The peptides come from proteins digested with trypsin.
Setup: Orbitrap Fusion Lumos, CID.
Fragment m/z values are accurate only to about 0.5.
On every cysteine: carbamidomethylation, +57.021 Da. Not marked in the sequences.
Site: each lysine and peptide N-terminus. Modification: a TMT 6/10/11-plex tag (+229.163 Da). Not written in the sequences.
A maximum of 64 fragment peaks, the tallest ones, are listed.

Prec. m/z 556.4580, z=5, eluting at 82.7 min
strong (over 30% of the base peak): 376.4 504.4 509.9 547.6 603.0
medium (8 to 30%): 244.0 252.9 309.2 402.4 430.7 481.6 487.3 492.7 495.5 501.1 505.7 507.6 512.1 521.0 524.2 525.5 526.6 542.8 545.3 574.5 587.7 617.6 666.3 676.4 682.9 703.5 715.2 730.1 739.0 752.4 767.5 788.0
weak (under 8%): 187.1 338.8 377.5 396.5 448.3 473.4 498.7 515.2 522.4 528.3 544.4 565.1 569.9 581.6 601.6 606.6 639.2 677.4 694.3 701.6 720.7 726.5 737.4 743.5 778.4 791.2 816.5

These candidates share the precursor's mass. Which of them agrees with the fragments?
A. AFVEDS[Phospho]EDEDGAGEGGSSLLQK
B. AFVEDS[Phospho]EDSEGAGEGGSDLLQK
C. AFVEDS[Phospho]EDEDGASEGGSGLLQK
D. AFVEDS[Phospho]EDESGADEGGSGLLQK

AFVEDS[Phospho]EDEDGAGEGGSSLLQK, labeled A.

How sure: confident, 99%
Interpreted peaks: y(2) 2+ 252.9, y(3) 2+ 309.2, y(1) 376.4, y(1) isotope 377.5, b(2) 448.3, y(7) 2+ 481.6, y(2)-NH3 487.3, y(2) 504.4, y(8) 2+ 509.9, b(3) 547.6, y(9) 2+ 574.5, y(10) 2+ 603.0, y(3) 617.6, b(4) 676.4, b(4) isotope 677.4, b(11)-H3PO4 2+ 703.5, b(12)-H3PO4 2+ 739.0, b(11) 2+ 752.4, b(13)-H3PO4 2+ 767.5, b(12) 2+ 788.0, b(13) 2+ 816.5